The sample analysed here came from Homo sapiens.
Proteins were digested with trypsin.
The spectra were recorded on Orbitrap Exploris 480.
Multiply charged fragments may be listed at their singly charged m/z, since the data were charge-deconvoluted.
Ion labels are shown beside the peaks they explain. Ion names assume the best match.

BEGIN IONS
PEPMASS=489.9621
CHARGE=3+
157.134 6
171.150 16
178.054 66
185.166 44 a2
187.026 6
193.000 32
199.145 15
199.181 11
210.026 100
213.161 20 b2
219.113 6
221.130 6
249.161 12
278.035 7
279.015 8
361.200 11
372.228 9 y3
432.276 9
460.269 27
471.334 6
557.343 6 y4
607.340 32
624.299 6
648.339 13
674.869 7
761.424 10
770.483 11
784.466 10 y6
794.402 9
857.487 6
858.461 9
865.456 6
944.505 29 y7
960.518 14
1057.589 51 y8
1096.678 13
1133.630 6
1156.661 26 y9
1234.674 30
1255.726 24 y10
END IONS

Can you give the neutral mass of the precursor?
1466.864 Da, i.e. (m/z − 1.00728) × 3.

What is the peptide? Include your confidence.
LVVVLC[Carbamidomethyl]NLK[Carbamidomethyl]PQK (confidence 0.90)

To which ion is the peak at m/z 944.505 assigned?
You are looking at y7 at m/z 944.505, which corresponds to the last 7 residues (CNLKPQK), charge 1+.

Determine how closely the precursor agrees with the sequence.
Theoretical m/z = 489.9620, thus error = +0.1 ppm.

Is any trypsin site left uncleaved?
Zero missed sites.